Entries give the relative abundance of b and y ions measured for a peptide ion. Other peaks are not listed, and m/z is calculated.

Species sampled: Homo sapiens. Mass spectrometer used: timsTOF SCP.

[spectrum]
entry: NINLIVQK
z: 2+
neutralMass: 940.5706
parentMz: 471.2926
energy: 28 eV
Peak m/z & Height & annotation \\
827.535 & 664 & y_7 \\
714.451 & 999 & y_6 \\
600.408 & 518 & y_5 \\
568.345 & 597 & b_5 \\
487.324 & 749 & y_4 \\
455.261 & 591 & b_4 \\
374.240 & 658 & y_3 \\
342.177 & 786 & b_3 \\
275.171 & 530 & y_2 \\
228.134 & 725 & b_2 \\

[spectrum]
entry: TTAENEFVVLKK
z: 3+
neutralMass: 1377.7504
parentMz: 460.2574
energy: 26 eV
Peak m/z & Height & annotation \\
1176.662 & 212 & y_10 \\
976.583 & 516 & y_8 \\
892.405 & 390 & b_8 \\
862.540 & 324 & y_7 \\
733.497 & 814 & y_6 \\
646.268 & 463 & b_6 \\
639.359 & 324 & y_11 2+ \\
588.835 & 767 & y_10 2+ \\
586.429 & 344 & y_5 \\
517.225 & 258 & b_5 \\
488.795 & 635 & y_8 2+ \\
487.360 & 999 & y_4 \\
403.182 & 688 & b_4 \\
388.292 & 476 & y_3 \\
275.208 & 318 & y_2 \\

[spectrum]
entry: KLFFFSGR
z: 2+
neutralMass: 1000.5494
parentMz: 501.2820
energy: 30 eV
Peak m/z & Height & annotation \\
873.462 & 345 & y_7 \\
760.378 & 999 & y_6 \\
613.309 & 632 & y_5 \\
536.323 & 160 & b_4 \\
466.241 & 574 & y_4 \\
389.255 & 228 & b_3 \\
319.172 & 314 & y_3 \\
242.186 & 265 & b_2 \\